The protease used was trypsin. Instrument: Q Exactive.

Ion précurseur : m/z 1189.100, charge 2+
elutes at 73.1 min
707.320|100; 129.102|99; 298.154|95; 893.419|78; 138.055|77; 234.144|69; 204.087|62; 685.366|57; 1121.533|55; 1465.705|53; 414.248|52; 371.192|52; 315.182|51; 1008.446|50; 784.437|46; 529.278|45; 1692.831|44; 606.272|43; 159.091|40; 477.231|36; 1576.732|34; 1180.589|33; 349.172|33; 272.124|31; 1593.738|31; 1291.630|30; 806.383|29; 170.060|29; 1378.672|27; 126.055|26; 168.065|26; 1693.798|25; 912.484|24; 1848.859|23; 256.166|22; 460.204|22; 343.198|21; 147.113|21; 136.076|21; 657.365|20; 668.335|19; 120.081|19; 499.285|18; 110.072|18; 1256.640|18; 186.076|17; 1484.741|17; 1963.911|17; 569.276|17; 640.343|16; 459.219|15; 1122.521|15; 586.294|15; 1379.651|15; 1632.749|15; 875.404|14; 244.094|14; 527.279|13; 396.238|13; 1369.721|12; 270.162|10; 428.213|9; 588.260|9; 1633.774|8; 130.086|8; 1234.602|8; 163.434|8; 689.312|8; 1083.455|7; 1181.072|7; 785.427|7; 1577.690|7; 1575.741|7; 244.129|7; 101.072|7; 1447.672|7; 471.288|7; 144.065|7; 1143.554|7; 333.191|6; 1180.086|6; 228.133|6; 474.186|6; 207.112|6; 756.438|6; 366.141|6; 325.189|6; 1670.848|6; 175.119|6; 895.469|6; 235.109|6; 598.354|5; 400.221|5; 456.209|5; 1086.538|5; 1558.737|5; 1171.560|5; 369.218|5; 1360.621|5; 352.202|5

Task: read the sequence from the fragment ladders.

The precursor at m/z 1189.100 with charge 2+ has a neutral mass of 2376.185 Da.

y series from the C-terminal end, starting value H2O + H+ (19.018):
y1 147.113: +128.095 = K
y2 234.144: +87.031 = S
y3 349.172: +115.028 = D
y4 477.231: +128.059 = Q
y5 606.272: +129.041 = E
y6 707.320: +101.048 = T
y7 806.383: +99.063 = V
y8 893.419: +87.036 = S
y9 1008.446: +115.027 = D
y10 1121.533: +113.087 = L/I
y11 1234.602: +113.069 = L/I
y12 1291.630: +57.028 = G
y13 1378.672: +87.042 = S
y14 1465.705: +87.033 = S
y16 1692.831: +227.126 = a gap that fits A + R, or L/I + N, or Q + V (order open)
From the final y ion to the whole peptide (MH+): 684.36 = a gap of unknown composition

b series, read from the N-terminus, starting from a proton (1.007):
b2 315.182: +314.175 = a gap that fits K + W (order open)
b3 414.248: +99.066 = V
b4 529.278: +115.030 = D
b5 586.294: +57.016 = G
b6 685.366: +99.072 = V
b7 784.437: +99.071 = V
b8 912.484: +128.047 = Q
b10 1086.538: +174.054 = a gap that fits A + C, or S + S (order open)
b12 1256.640: +170.102 = a gap that fits A + V, or G + L/I (order open)
b13 1369.721: +113.081 = L/I
b(n) 1670.848: +301.127 = a gap of unknown composition

Result: <gap 314.175>VDGVVQSSGLLDSVTEQDSK, incomplete where a mass is shown. Mass does not tell L from I, so L stands for either.

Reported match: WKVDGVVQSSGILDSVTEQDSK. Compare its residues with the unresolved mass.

Gap 314.175 -> WK (314.174)
The whole peptide comes to 2376.181 Da, against 2376.185 measured.

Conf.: 0.99
Peaks accounted for: y1 = 147.113, y2 = 234.144, y3 = 349.172, y4 = 477.231, y5 = 606.272, y6 = 707.320, y7 = 806.383, y8 = 893.419, y9 = 1008.446, y10 = 1121.533, y11 = 1234.602, y12 = 1291.630, y13 = 1378.672, y14 = 1465.705, y15 = 1593.738, y16 = 1692.831, y19 = 1963.911, b2 = 315.182, b3 = 414.248, b4 = 529.278, b5 = 586.294, b6 = 685.366, b7 = 784.437, b8 = 912.484, b10 = 1086.538, b12 = 1256.640, b13 = 1369.721, b16 = 1670.848, y1-H2O = 129.102, y1-NH3 = 130.086, y4-H2O = 459.219, y4-NH3 = 460.204, y5-H2O = 588.260, y6-H2O = 689.312, y8-H2O = 875.404, y14-H2O = 1447.672, y15-H2O = 1575.741, y15-NH3 = 1576.732, b2-NH3 = 298.154, b3-H2O = 396.238, b5-NH3 = 569.276, b6-NH3 = 668.335, b8-NH3 = 895.469, a7 = 756.438, precursor-H2O(2+) = 1180.086, precursor-NH3(2+) = 1180.589, internal VQ = 228.133, internal QD = 244.094, internal GVV = 256.166, internal VDG = 272.124, internal KVD = 343.198, internal VDGV = 371.192, internal KVDG = 400.221, internal TEQD = 474.186, imm. Q = 101.072, imm. W = 159.091